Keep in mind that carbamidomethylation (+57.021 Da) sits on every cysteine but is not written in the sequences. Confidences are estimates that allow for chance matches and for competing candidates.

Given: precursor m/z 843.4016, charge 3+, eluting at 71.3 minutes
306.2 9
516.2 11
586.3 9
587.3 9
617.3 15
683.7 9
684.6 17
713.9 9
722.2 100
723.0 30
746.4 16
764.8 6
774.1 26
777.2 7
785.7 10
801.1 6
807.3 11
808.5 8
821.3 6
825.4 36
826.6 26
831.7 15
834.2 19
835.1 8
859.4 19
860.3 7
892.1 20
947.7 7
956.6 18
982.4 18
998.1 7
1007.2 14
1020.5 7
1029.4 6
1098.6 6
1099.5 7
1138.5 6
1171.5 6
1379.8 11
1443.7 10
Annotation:
| m/z | ion |
|---|---|
| 516.2 | y5 |
| 617.3 | y6 +T |
| 746.4 | y7 +E |
| 859.4 | y8 +L |
| 774.1 | y14(2+) |
| 982.4 | b8 |
| 785.7 | b13(2+) |
| 892.1 | b15(2+) +VL |
| 956.6 | b16(2+) +E |
| 1007.2 | b17(2+) +T |
| 764.8 | y14-H2O(2+) |
| 821.3 | y15-H2O(2+) |
| 998.1 | b17-H2O(2+) |
| 860.3 | y8 iso1 |
Likeliest peptide: QREENPDLPETCTVLETPQGSK
ID confidence: fairly confident, 90%
Calculated mass: 2527.1860 Da | Mass error: -1.2 ppm | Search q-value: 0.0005 | Measured neutral mass: 2527.183 Da

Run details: Source organism: Magallana gigas. Sample details: material: gill mitochondria; extract: phosphoprotein-enriched mitochondrial proteins. The peptides result from digestion with trypsin. Fragmentation was done with CID. Low-resolution MS/MS; allow 0.5 m/z on fragment masses.